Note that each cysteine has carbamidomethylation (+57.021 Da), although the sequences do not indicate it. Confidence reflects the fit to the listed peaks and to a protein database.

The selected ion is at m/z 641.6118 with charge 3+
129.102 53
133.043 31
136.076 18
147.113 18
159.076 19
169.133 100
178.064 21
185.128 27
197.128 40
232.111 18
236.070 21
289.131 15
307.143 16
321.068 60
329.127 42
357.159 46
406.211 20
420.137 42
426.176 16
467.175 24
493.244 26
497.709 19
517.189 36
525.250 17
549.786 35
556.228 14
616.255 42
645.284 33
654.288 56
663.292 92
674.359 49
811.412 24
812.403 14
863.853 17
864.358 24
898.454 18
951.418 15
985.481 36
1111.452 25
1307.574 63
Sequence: PVCCVPVCCKPVCCK
Confidence in the match: high, 99%
Other candidates: nothing close
Mods: only the fixed ones | Chemical formula: C77H131N23O22S6 | Bond coverage: 10 of 14 | Residues whose order the peaks leave open: P1-V2, P6-V7, C9-K10, P11-V12
Peak annotations:
129.102 53 y1-H2O
133.043 31 immonium C(cam)
136.076 18 ?
147.113 18 y1
159.076 19 ?
169.133 100 a2
178.064 21 ?
185.128 27 ?
197.128 40 b2
232.111 18 ?
236.070 21 ?
289.131 15 y2-H2O
307.143 16 y2
321.068 60 internal CC
329.127 42 ?
357.159 46 b3
406.211 20 ?
420.137 42 internal VCC
426.176 16 ?
467.175 24 y3
493.244 26 ?
497.709 19 ?
517.189 36 b4
525.250 17 ?
549.786 35 ?
556.228 14 y8 2+
616.255 42 b5
645.284 33 internal PVCCK
654.288 56 y10 2+
663.292 92 y5
674.359 49 ?
811.412 24 ?
812.403 14 ?
863.853 17 y13 2+
864.358 24 y13 2+ iso1
898.454 18 ?
951.418 15 y7
985.481 36 ?
1111.452 25 y8
1307.574 63 y10

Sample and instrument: Experimental condition: run type: standard. Fragmentation mode: HCD. The peptides are synthetic standards.